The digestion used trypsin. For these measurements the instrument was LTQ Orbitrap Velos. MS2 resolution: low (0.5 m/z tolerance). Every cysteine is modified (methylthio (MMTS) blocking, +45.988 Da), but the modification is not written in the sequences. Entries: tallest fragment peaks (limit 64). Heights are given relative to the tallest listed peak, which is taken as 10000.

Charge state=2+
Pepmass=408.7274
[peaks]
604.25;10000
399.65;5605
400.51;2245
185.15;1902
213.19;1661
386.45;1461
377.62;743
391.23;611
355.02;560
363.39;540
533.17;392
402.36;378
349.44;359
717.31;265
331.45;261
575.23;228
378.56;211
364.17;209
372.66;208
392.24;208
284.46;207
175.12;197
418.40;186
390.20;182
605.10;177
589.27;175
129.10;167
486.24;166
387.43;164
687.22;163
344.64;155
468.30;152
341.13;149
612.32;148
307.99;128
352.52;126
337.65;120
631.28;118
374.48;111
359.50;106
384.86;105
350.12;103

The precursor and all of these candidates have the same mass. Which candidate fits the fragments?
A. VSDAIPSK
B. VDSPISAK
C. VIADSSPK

Candidate C. Matched b and y ions: 4 for A, 4 for B and 10 for C.

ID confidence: 99%
What each peak is:
  185.15 a2
  213.19 b2
  284.46 b3
  331.45 y3
  399.65 p-18^2
  533.17 y5
  604.25 y6
  605.10 y6+i
  717.31 y7